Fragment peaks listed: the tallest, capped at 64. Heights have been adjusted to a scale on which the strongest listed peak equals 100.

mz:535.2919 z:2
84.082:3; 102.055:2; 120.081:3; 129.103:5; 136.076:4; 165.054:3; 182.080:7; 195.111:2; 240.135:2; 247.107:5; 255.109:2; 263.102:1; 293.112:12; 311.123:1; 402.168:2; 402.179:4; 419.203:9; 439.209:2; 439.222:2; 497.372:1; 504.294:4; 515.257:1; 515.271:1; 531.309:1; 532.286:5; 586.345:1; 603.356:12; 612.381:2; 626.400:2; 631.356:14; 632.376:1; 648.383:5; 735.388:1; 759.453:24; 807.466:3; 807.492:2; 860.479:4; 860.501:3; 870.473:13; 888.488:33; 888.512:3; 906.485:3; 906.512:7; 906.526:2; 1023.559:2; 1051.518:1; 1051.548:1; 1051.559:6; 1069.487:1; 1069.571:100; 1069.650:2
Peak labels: y(1)+ +Y (182.080) | y(2)+ +E (311.123) | y(3)+ +K (439.222) | y(6)+ +RLV (807.466) | b(2)+ +FD (263.102) | b(3)+ +R (419.203) | b(4)+ +L (532.286) | b(5)+ +V (631.356) | b(6)+ +K (759.453) | b(7)+ +E (888.488) | y(2)-H2O+ (293.112) | b(3)-NH3+ (402.179) | b(4)-NH3+ (515.257) | b(7)-H2O+ (870.473) | a(4)+ (504.294) | a(5)+ (603.356) | a(7)+ (860.501) | parent+ (1069.571) | immonium K-NH3 (84.082) | immonium E (102.055) | immonium F (120.081) | immonium Y (136.076)
Top candidate: FDRLVKEY
Est. probability: 99%
Modified residues: none; Elemental formula: C50H76N12O14; Mass error: +8.3 ppm; Cleavages seen: 6 of 7; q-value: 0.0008; From protein: HAUS augmin-like complex subunit 4 (HAUS4, Q9H6D7); Location: 334-341; Taxon: Homo sapiens; Observed mass: 1068.569 Da

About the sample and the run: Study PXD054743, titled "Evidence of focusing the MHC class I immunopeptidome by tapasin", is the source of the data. The specimen is from Homo sapiens. Sample conditions: strain: LCL 721.220; material: B-lymphoblast cell line; genotype: HLA-B*44:02 with tapasin; extract: MHC class I immunoaffinity purified peptides, acid eluted; fraction: 7. The samples were not digested with a protease. Data were collected on TripleTOF 5600.